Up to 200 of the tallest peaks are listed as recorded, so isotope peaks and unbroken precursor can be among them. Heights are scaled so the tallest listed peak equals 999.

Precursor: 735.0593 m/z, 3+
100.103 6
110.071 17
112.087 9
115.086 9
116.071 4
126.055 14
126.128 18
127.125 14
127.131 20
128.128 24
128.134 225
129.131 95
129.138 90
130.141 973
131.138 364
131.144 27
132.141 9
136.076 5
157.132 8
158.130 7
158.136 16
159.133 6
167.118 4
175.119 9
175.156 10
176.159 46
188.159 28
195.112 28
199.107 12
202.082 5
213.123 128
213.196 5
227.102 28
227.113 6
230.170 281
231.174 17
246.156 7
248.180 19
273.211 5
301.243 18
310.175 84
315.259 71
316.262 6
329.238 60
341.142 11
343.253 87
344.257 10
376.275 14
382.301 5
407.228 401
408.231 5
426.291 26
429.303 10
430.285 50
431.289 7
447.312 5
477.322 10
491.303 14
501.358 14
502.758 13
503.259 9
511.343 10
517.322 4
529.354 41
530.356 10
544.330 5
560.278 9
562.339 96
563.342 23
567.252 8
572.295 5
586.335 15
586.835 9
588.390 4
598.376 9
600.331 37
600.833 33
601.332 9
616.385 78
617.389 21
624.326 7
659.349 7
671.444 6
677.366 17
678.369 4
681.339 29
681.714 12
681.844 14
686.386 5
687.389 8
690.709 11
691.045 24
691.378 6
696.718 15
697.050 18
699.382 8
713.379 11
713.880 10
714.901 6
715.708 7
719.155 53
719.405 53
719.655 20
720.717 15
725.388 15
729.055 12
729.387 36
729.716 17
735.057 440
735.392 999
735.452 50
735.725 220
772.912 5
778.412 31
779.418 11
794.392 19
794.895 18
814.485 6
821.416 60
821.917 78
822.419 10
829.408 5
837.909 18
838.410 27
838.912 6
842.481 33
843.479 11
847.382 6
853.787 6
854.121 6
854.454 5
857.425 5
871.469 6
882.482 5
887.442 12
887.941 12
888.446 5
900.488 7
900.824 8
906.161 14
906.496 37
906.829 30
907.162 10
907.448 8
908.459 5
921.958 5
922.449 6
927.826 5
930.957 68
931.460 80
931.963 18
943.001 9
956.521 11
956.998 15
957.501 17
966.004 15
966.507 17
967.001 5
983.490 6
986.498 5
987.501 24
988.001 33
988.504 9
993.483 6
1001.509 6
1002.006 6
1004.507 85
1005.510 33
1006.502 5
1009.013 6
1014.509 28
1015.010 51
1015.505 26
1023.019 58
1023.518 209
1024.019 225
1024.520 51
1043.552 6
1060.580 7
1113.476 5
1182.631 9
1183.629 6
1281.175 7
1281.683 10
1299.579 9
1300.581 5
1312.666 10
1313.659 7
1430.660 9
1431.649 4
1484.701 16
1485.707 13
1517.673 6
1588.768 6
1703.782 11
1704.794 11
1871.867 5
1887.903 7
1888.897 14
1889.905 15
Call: [+229.1629]-ISVSPENSRPETDAK[+229.1629]D
Estimated probability: 99%
Formula: C87[13C]8H157N23[15N]2O34 | Error: +1.2 ppm | Intensity explained: 67% | Cleavages seen: 13 of 15 | Neutral mass: 2202.156 Da | Residues whose order the peaks leave open: P5-E6, K15-D16
Peak assignments: y2 +K[+229.1629]D (491.303), y2++ (246.156), y3 +A (562.339), y4 +D (677.366), y5 +T (778.412), y6 +E (907.448), y7 +P (1004.507), y7++ (502.758), y9++ +SR (624.326), y10++ +N (681.339), y12++ +PE (794.392), y13++ +S (837.909), y14++ +V (887.442), y15++ +S (930.957), b1 +[+229.1629]-I (343.253), b2 +S (430.285), b3 +V (529.354), b4 +S (616.385), b6 +PE (842.481), b7 +N (956.521), b8 +S (1043.552), b9++ +R (600.331), b11++ +PE (713.379), b13++ +TD (821.416), y3-H2O (544.330), y4-H2O (659.349), y7-H2O (986.498), y8-NH3++ (572.295), y15-H2O++ (921.958), b3-H2O (511.343), b4-H2O (598.376), b9-NH3 (1182.631), a1 (315.259), a3 (501.358), a4 (588.390), a6 (814.485), parent-H2O+++ (729.055), parent-NH3+++ (729.387), parent+++ (735.057), internal PEN (341.142), internal PETDAK[+229.1629] (871.469), imm R-NH3 (112.087), cleaved tag (230.170), reporter ion (126.128), reporter ion (127.125), reporter ion (127.131), reporter ion (128.128), reporter ion (128.134), reporter ion (129.131), reporter ion (129.138), reporter ion (130.141), reporter ion (131.138), reporter ion (131.144), reporter ion M+1 (132.141), cleaved tag M+1 (231.174), a1 M+1 (316.262), b1 M+1 (344.257), b2 M+1 (431.289), y7++ M+1 (503.259), b3 M+1 (530.356), y3 M+1 (563.342), b9++ M+1 (600.833), b9++ M+2 (601.332), b4 M+1 (617.389), y4 M+1 (678.369), y10++ M+1 (681.844), b11++ M+1 (713.880), parent-NH3+++ M+1 (729.716), parent+++ M+1 (735.392), parent+++ M+2 (735.725), y5 M+1 (779.418), y12++ M+1 (794.895), b13++ M+1 (821.917), b13++ M+2 (822.419), y13++ M+1 (838.410), y13++ M+2 (838.912), b6 M+1 (843.479), y14++ M+1 (887.941), y14++ M+2 (888.446), y6 M+1 (908.459), y15++ M+1 (931.460), y15++ M+2 (931.963), y7 M+1 (1005.510), b9-NH3 M+1 (1183.629)

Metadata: This sample is of Plasmodium falciparum origin. Schizont-stage infected erythrocytes purified, lysed; streptavidin pull-down of biotinylated proteins, on-bead trypsin digestion, TMT6plex labelling and pooling; nanoLC C18 (HSS T3), Q Exactive Plus, positive DDA. Experimental condition: material: schizont-infected erythrocytes; genotype: PfAIP-2xFKBP-GFP with mCherry-FRB-BirA* ligase; extract: streptavidin enrichment of biotinylated proteins; method: TMT labelling, nanoLC-MS/MS Q Exactive Plus, positive DDA; mixed samples: rapalog-treated and untreated. Proteins were cut into peptides with trypsin.